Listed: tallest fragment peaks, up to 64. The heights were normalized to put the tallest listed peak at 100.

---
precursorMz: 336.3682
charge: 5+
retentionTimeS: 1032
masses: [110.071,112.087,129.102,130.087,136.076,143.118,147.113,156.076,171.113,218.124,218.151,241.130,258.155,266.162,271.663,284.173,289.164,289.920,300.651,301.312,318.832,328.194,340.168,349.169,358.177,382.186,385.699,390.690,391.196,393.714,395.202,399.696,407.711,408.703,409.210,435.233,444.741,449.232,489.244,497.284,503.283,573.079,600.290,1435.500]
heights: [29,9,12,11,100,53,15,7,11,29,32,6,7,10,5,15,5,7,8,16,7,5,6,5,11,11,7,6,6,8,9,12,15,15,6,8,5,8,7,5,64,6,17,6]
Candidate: TRDGERTVYCNVHK
Reliability: 99%
PTMs: none; Precursor error: -0.4 ppm; Intensity explained: 48%; Bond coverage: 8 of 13; Protein match: Transcription intermediary factor 1-beta (Trim28, Q62318); Order taken from the database: T1-R2, D3-R6, N11-V12
Identified fragments: 110.071 [immonium H]; 112.087 [immonium R-17]; 129.102 [y1-18]; 130.087 [y1-17]; 136.076 [immonium Y]; 147.113 [y1]; 241.130 [b2-17]; 258.155 [b2]; 266.162 [y2-18]; 284.173 [y2]; 300.651 [y5(2+)]; 349.169 [b6-18(2+)]; 358.177 [b6(2+)]; 382.186 [y6(2+)]; 399.696 [b7-18(2+)]; 408.703 [b7(2+)]; 449.232 [b8-18(2+)]; 497.284 [y4]; 600.290 [y5]

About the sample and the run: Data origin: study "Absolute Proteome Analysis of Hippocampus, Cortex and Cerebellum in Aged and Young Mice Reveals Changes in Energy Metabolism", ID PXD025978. This sample is of Mus musculus origin. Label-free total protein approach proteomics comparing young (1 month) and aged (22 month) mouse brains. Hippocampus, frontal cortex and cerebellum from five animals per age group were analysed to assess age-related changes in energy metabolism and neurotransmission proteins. Recorded for this sample: strain: C57BL/10J; extract: SDS lysate, MED FASP LysC and trypsin digest. Protease for the digest: trypsin. The fragmentation method was HCD, and the measurements were made on Q Exactive HF.